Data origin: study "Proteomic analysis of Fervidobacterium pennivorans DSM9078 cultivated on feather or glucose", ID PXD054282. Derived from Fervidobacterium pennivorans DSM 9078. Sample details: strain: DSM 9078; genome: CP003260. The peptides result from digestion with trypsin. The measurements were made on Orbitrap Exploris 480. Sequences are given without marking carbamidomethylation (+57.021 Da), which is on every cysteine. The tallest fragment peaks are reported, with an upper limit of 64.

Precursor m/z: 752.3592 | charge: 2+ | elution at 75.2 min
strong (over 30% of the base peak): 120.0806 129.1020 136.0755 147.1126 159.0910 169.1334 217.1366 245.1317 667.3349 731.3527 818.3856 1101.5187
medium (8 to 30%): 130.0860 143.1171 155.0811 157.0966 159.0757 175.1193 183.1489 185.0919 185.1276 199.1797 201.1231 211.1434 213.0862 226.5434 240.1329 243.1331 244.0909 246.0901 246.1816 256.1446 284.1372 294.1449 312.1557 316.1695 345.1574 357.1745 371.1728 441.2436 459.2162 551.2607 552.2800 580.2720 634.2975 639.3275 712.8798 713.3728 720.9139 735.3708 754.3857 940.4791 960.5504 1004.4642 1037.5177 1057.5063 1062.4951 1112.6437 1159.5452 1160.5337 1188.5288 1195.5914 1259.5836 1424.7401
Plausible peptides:
1. IMASPWSPPGWM[Oxidation]K (prob. 0.99)
PTMs: oxidation on M12 | Molecular formula: C70H102N16O17S2 | Theoretical neutral mass: 1502.7050 Da | Intensity explained: 47% | Bond coverage: 9 of 12 | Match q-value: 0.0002 | Source protein: O-glycosyl hydrolase (Ferpe_0453, H9UAQ0) | Position in protein: 193-205
Labelled peaks: 147.1126 is y1, 294.1449 is y2, 634.2975 is y5, 731.3527 is y6, 818.3856 is y7, 1004.4642 is y8, 1101.5187 is y9, 551.2607 is y9^2, 1259.5836 is y11, 245.1317 is b2, 316.1695 is b3, 129.1020 is y1-H2O, 130.0860 is y1-NH3, 754.3857 is y7-CH4SO, 1037.5177 is y9-CH4SO, 1195.5914 is y11-CH4SO, 217.1366 is a2, 371.1728 is internal SPW, 159.0910 is immonium W